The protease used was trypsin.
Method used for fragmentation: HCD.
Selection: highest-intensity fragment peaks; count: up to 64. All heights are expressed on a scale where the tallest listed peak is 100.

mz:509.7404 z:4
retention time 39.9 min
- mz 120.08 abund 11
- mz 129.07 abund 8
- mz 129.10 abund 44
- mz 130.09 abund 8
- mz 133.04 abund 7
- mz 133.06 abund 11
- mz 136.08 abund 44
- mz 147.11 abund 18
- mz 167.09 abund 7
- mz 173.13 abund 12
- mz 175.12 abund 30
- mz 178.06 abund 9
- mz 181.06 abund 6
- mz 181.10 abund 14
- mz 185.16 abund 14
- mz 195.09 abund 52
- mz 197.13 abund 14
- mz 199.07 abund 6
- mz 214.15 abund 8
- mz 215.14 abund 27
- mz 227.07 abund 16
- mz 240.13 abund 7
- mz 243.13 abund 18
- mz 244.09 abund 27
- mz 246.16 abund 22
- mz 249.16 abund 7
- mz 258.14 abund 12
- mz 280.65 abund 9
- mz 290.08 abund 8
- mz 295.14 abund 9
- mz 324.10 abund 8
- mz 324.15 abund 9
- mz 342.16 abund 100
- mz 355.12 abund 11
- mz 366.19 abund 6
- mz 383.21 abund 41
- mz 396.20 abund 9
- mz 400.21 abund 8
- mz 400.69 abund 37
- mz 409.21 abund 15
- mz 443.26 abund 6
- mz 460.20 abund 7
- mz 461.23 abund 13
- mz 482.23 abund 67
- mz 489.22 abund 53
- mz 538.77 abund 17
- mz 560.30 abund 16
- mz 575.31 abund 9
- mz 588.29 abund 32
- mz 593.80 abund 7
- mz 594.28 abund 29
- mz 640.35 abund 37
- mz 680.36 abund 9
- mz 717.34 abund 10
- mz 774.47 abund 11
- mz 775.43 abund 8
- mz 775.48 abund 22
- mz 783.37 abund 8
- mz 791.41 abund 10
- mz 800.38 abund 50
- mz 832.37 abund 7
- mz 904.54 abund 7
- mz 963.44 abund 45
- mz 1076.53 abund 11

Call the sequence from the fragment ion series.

Precursor (4+) at m/z 509.7404: neutral mass 2034.932 Da.

From a start of water plus a proton (19.018), the y ions read from the C-terminal end:
y1 175.12: +156.10 = R
y2 246.16: +71.04 = A
y3 383.21: +137.05 = H
y5 640.35: +257.14 = a gap that may be E + K, or R + T (this step gives no order)
y6 800.38: +160.03 = C(+57.02)
y7 963.44: +163.06 = Y
y8 1076.53: +113.09 = L/I
What remains between the final y ion and the whole peptide (MH+)? 959.41 = an unassigned stretch

b ions: N-terminus first, starting mass one proton (1.007):
b2 195.09: +194.08 = a gap that may be G + H (this step gives no order)
b3 342.16: +147.07 = F
b4 489.22: +147.06 = F
b5 588.29: +99.07 = V
b6 717.34: +129.05 = E

Between the cleavages of b 717.34 and y 1076.53, by the precursor mass: 243.08 = a gap that may be D + Q, or E + N (this step gives no order)

These steps get as far as <194.08>FFVE<243.08>LYC(cam)<257.14>HAR, leaving the gaps open. L is written for L/I.

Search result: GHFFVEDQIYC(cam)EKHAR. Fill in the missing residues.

- GH: calculated 194.080, observed 194.08
- DQ: calculated 243.086, observed 243.08
- EK: calculated 257.138, observed 257.14
Calculated mass 2034.937 Da; observed 2034.932 Da.

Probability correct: 0.99
Fragment assignments: immonium F 120.08, immonium C(cam) 133.04, immonium Y 136.08, a(2)+ 167.09, y(1)+ 175.12, b(2)+ 195.09, int. EK-H2O 240.13, int. DQ 244.09, y(2)+ 246.16, int. EK 258.14, int. C(cam)E 290.08, int. FF 295.14, int. YC(cam) 324.10, b(3)-H2O+ 324.15, b(3)+ 342.16, y(3)-NH3+ 366.19, y(3)+ 383.21, y(6)++ 400.69, a(4)+ 461.23, y(7)++ 482.23, b(4)+ 489.22, y(8)++ 538.77, a(5)+ 560.30, b(5)+ 588.29, y(9)-NH3++ 594.28, y(5)+ 640.35, b(6)+ 717.34, y(6)+ 800.38, y(7)+ 963.44, y(8)+ 1076.53